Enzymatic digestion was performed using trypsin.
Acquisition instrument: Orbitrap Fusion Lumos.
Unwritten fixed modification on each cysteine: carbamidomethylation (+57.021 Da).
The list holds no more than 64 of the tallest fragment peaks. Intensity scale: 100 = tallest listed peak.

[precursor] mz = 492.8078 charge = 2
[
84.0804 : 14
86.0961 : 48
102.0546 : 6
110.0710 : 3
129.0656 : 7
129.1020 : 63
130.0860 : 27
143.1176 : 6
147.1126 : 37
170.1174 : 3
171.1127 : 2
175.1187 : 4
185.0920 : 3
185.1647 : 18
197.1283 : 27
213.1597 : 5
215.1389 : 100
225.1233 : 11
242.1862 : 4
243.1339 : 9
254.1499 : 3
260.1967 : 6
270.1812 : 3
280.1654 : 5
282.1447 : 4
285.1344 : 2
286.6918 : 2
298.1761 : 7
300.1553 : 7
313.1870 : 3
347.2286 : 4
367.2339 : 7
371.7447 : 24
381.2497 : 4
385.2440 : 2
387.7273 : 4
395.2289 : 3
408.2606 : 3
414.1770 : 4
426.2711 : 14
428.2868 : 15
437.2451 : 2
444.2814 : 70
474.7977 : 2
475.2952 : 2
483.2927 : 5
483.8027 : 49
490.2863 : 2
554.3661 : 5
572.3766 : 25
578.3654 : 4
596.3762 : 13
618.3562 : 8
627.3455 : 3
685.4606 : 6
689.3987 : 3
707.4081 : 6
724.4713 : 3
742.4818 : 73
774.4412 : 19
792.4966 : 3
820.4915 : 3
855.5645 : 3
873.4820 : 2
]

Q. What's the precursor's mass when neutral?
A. 983.601 Da, which is the difference m/z − 1.00728 multiplied by 2.

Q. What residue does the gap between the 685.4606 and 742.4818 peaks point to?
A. A gap of 57.0212 fits glycine (G), residue mass 57.0215.

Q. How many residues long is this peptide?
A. 9 residues.

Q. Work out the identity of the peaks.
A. 147.1126 y1 +K, 260.1967 y2 +I, 347.2286 y3 +S, 444.2814 y4 +P, 572.3766 y5 +K, 286.6918 y5++, 685.4606 y6 +L, 742.4818 y7 +G, 371.7447 y7++, 855.5645 y8 +I, 428.2868 y8++, 243.1339 b2 +EI, 300.1553 b3 +G, 129.1020 y1-H2O, 130.0860 y1-NH3, 242.1862 y2-H2O, 426.2711 y4-H2O, 554.3661 y5-H2O, 724.4713 y7-H2O, 225.1233 b2-H2O, 282.1447 b3-H2O, 395.2289 b4-H2O, 707.4081 b7-H2O, 820.4915 b8-H2O, 102.0546 a1, 215.1389 a2, 483.8027 prec-H2O++, 143.1176 IG-CO internal, 171.1127 IG internal, 185.0920 PS internal, 280.1654 PSI-H2O internal, 298.1761 PSI internal, 313.1870 KPS internal, 84.0804 K-NH3 immonium, 86.0961 L/I immonium

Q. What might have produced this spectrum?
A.
1. EIGLKPSIK, 0.99

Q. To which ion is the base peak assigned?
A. That's a2 at m/z 215.1389, in other words the first 2 residues (EI), charge 1+, minus CO.

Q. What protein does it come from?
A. Methyltransferase (PI172_2002, A0AAD1BK34), residues 361 to 369 (not unique: other genes encoding it, 11).

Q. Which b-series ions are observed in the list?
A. b2 and b3.